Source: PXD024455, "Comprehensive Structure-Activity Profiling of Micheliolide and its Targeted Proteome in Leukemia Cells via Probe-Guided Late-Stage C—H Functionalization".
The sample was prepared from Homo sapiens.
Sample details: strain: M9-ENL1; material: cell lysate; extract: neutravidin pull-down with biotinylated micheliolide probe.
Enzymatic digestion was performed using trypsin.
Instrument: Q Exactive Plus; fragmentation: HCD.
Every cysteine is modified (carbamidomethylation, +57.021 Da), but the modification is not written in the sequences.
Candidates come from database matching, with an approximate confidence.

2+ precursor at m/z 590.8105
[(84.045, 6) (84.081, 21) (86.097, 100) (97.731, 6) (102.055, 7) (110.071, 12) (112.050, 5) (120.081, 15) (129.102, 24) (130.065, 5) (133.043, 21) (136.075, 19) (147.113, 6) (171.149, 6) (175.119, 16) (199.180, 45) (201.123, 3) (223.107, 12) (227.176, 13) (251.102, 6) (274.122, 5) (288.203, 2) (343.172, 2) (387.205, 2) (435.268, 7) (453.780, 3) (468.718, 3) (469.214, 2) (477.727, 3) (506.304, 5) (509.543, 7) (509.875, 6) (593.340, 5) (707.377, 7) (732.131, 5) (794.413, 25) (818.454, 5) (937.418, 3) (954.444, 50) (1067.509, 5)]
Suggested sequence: LLCSNSAFLR
Est. probability: 0.99
Modified residues: only the fixed ones
Elemental formula: C51H85N15O15S
Theoretical neutral mass: 1179.6070 Da
Bond coverage: 8 of 9
Protein match: NEDD8-activating enzyme E1 regulatory subunit (NAE1, Q13564)
Precursor neutral mass: 1179.606 Da
Residues the ladder does not order: none
Fragment matches:
| m/z | ion |
|---|---|
| 175.119 | y1 |
| 288.203 | y2 |
| 435.268 | y3 |
| 506.304 | y4 |
| 593.340 | y5 |
| 707.377 | y6 |
| 794.413 | y7 |
| 954.444 | y8 |
| 477.727 | y8^2 |
| 227.176 | b2 |
| 387.205 | b3 |
| 937.418 | y8-NH3 |
| 468.718 | y8-H2O^2 |
| 469.214 | y8-NH3^2 |
| 199.180 | a2 |
| 274.122 | internal LC |
| 86.097 | L/I immonium |
| 120.081 | F immonium |
| 133.043 | C(cam) immonium |